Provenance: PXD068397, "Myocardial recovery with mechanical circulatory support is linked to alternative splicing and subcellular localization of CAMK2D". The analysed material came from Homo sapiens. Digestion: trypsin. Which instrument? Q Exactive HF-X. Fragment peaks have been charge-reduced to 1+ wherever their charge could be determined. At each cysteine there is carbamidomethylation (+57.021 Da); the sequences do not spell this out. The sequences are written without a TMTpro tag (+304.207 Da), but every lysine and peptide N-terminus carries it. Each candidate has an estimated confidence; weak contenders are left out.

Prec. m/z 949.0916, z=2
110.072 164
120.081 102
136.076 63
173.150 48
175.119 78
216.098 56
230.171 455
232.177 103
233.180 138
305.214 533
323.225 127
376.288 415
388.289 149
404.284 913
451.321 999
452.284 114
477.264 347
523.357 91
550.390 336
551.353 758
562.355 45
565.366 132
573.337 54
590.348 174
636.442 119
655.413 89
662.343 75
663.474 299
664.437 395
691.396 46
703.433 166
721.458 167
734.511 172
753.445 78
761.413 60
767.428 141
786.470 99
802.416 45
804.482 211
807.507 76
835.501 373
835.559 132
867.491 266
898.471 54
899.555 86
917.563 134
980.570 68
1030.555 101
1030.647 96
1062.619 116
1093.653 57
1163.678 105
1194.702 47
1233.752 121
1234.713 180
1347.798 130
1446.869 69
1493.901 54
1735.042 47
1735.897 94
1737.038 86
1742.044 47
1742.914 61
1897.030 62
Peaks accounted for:
y1 451.321
y2 550.390
y3 663.474
y4 734.511
y5 835.559
y9 1233.752
y11 1493.901
b1 404.284
b2 551.353
b3 664.437
b4 721.458
b5 835.501
b7 1062.619
b8 1163.678
b9 1234.713
b10 1347.798
b11 1446.869
a1 376.288
a2 523.357
a3 636.442
a5 807.507
int NT 216.098
Imm-F 120.081
cleaved tag 305.214
Putative peptide: VFIGNLNTAIVK
Conf.: 50%
Alternative assignments: VFIGNLNTALVK (confidence 50%)
Observed mass: 1896.169 Da